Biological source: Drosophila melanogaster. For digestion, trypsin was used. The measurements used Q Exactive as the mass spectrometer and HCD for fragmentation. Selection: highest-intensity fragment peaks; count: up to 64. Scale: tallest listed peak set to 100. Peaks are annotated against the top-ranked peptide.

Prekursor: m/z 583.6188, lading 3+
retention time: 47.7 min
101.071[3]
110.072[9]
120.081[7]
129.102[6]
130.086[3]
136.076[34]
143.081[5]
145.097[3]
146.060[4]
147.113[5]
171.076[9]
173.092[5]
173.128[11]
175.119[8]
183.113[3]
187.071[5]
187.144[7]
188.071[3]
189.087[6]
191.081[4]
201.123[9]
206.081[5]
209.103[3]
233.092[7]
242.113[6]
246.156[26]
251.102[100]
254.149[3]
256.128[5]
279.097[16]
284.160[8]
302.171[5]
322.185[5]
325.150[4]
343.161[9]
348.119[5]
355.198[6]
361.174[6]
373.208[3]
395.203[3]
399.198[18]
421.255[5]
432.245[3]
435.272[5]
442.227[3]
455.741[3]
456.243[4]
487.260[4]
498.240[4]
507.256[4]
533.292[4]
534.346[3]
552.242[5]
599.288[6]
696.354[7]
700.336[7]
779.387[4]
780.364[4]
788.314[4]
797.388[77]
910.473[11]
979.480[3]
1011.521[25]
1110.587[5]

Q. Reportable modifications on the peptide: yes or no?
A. No modifications to list.

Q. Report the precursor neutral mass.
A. M = (m/z − 1.00728) × 3 = 1747.835 Da.

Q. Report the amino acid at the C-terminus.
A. Arginine, R.

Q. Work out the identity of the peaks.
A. 175.119 [y(1) +R], 246.156 [y(2) +A], 498.240 [y(4) +HD], 599.288 [y(5) +T], 700.336 [y(6) +T], 797.388 [y(7) +P], 399.198 [y(7)^2+], 910.473 [y(8) +L], 455.741 [y(8)^2+], 1011.521 [y(9) +T], 1110.587 [y(10) +V], 279.097 [b(2) +DY], 780.364 [y(7)-NH3], 348.119 [b(3)-H2O], 251.102 [a(2)], 145.097 [internal TA-CO], 171.076 [internal ST-H2O], 173.092 [internal TA], 173.128 [internal TV-CO], 183.113 [internal TV-H2O], 187.071 [internal DA], 189.087 [internal ST], 201.123 [internal TV], 284.160 [internal TVT-H2O], 302.171 [internal TVT], 361.174 [internal STAT], 373.208 [internal TATV], 552.242 [internal PTTHD], 110.072 [imm(H)], 136.076 [imm(Y)]

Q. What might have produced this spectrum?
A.
  DYSTATVTLPTTHDAR (very strong)

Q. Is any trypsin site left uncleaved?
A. It has none.